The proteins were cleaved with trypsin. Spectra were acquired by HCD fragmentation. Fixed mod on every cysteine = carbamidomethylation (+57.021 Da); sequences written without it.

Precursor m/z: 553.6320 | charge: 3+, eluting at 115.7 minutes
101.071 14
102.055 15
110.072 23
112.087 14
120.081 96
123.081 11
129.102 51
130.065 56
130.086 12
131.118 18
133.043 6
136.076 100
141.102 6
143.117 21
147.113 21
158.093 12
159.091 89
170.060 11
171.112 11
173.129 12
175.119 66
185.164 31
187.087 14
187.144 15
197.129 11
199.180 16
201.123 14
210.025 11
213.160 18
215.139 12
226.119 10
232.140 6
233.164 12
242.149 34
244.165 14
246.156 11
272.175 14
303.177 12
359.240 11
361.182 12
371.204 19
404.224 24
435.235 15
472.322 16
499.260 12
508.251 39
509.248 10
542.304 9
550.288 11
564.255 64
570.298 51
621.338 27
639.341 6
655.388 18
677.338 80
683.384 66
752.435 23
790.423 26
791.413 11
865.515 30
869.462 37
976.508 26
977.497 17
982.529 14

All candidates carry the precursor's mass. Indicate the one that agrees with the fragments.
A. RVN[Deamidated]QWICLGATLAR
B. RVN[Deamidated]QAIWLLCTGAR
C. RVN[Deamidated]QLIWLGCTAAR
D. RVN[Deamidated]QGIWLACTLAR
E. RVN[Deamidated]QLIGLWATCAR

Answer: B
Ion matches (b and y): 5 for A, 14 for B, 5 for C, 5 for D and 4 for E.

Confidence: 95%
Peak labels: 101.07: imm(Q) | 112.09: imm(R-NH3) | 120.08: b2-NH3^2+ | 133.04: imm(C(cam)) | 158.09: y1-NH3 | 159.09: imm(W) | 175.12: y1 | 246.16: y2 | 303.18: y3 | 371.20: b3 | 404.22: y4 | 435.24: b7^2+ | 499.26: b4 | 542.30: a5 | 564.26: y5 | 570.30: b5 | 655.39: a6 | 677.34: y6 | 683.38: b6 | 790.42: y7 | 869.46: b7 | 976.51: y8